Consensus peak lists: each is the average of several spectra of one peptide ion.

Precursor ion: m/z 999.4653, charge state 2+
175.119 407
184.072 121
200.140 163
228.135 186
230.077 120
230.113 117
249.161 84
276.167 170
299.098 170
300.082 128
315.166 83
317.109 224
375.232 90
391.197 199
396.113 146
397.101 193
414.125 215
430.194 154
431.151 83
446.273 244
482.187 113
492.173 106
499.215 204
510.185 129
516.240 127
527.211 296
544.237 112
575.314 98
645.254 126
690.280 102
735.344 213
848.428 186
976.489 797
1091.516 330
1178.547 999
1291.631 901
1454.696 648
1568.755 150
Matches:
  NN(deam)SNLYLSDGALC(cam)EAVTR, fairly high
  N(deam)NSNLYLSDGALC(cam)EAVTR, very low
Modified residues: deamidation on N2 and carbamidomethylation on C13 | Formula: C82H132N24O32S | Monoisotopic mass: 1996.9160 Da | Matched intensity: 82% | Organism: Escherichia coli
Fragment ions for the first candidate:
175.119 407 y(1)
184.072 121 unknown
200.140 163 NL-CO internal
228.135 186 NL internal
230.077 120 b(2)
230.113 117 unknown
249.161 84 unknown
276.167 170 y(2)
299.098 170 b(3)-H2O
300.082 128 b(3)-NH3
315.166 83 SNL internal
317.109 224 b(3)
375.232 90 y(3)
391.197 199 NLY internal
396.113 146 unknown
397.101 193 unknown
414.125 215 b(4)-NH3
430.194 154 N(deam)SNL internal
431.151 83 b(4)
446.273 244 y(4)
482.187 113 unknown
492.173 106 unknown
499.215 204 unknown
510.185 129 unknown
516.240 127 a(5)
527.211 296 b(5)-NH3
544.237 112 b(5)
575.314 98 y(5)
645.254 126 unknown
690.280 102 unknown
735.344 213 y(6)
848.428 186 y(7)
976.489 797 y(9)
1091.516 330 y(10)
1178.547 999 y(11)
1291.631 901 y(12)
1454.696 648 y(13)
1568.755 150 unknown

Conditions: The material is from Escherichia coli. Precursors were fragmented using HCD.